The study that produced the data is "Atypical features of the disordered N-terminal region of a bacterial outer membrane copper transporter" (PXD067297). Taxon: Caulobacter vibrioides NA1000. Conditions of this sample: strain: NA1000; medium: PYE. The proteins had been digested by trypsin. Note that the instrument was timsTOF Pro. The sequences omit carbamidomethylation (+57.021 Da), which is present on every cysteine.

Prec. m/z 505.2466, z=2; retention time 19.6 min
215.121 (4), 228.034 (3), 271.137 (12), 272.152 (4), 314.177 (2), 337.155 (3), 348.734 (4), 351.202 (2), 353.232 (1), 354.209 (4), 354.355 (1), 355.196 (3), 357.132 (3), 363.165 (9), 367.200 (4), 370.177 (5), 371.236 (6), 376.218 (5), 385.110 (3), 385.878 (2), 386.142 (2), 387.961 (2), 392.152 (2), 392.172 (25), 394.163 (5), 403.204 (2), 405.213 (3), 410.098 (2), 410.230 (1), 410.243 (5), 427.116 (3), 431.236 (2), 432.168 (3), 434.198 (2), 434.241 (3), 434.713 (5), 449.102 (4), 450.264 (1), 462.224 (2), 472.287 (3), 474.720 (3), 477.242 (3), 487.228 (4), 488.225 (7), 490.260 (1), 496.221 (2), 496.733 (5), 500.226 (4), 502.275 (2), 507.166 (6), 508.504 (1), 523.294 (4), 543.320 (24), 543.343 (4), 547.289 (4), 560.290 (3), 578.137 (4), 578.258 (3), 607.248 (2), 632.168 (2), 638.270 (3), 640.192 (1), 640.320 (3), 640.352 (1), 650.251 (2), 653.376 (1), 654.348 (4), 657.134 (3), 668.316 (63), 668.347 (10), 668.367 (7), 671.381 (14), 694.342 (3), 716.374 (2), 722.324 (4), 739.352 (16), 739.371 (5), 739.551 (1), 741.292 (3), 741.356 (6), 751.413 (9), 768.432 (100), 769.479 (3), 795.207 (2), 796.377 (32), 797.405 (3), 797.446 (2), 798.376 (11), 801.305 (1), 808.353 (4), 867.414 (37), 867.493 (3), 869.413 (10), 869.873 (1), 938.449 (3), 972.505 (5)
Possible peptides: {"AAAGAYIGCR": 0.99}
PTMs: only the fixed ones | Error: -2.4 ppm | Bonds covered: 6 of 9 | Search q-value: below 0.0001 | Protein's organism: Caulobacter vibrioides | Precursor neutral mass: 1008.479 Da | Peptide ends: one end was not made by the enzyme | Order taken from the database: Y6-I7, G8-R10
Labelled peaks: 392.172 -> y3 +GCR | 668.316 -> y5 +YI | 739.352 -> y6 +A | 370.177 -> y6^2 | 796.377 -> y7 +G | 867.414 -> y8 +A | 938.449 -> y9 +A | 271.137 -> b4 | 488.225 -> y4-NH3 | 722.324 -> y6-NH3 | 487.228 -> b6-H2O | 496.733 -> p-NH3^2 | 363.165 -> internal AGAY | 405.213 -> internal GAYI